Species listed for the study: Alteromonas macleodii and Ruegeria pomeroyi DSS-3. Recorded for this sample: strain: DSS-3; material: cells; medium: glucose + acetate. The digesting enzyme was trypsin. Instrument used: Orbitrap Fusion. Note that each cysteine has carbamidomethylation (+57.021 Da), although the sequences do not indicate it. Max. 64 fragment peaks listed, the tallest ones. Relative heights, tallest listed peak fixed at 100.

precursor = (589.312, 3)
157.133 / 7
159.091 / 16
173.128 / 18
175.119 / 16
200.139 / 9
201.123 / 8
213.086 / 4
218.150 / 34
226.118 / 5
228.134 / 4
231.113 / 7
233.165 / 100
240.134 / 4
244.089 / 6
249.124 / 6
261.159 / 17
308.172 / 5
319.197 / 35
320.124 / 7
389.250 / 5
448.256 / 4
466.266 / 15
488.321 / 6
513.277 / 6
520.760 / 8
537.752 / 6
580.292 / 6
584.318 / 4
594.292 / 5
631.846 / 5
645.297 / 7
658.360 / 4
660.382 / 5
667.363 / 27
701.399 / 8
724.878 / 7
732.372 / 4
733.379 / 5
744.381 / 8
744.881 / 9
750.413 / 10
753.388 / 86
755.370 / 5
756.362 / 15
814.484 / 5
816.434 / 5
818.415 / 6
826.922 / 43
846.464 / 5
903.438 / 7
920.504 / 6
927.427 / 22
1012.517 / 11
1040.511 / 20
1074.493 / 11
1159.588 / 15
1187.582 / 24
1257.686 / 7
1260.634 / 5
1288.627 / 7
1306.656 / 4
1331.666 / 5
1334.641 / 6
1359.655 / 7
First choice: LFGDAIRQDGNLFTAK
Chance of being right: 0.99
PTMs: none
Backbone bonds with an ion: 10 of 15
Protein match: Lipoprotein, putative (SPO3094, Q5LNV9)
Protein's organism: Ruegeria pomeroyi
Precursor neutral mass: 1764.914 Da
Fragment matches: y(2) 218.15, y(3) 319.20, y(4) 466.27, y(7) 750.41, y(11)++ 631.85, y(12)++ 667.36, y(13)++ 724.88, y(14)++ 753.39, y(15)++ 826.92, b(2) 261.16, b(11) 1187.58, b(11)++ 594.29, y(2)-H2O 200.14, y(2)-NH3 201.12, y(4)-H2O 448.26, y(12)-H2O++ 658.36, y(14)-H2O++ 744.38, y(14)-NH3++ 744.88, y(15)-NH3++ 818.42, a(2) 233.17, a(11) 1159.59, int. NL 228.13, int. FT-H2O 231.11, int. FT 249.12, int. FGD 320.12, int. IRQD 513.28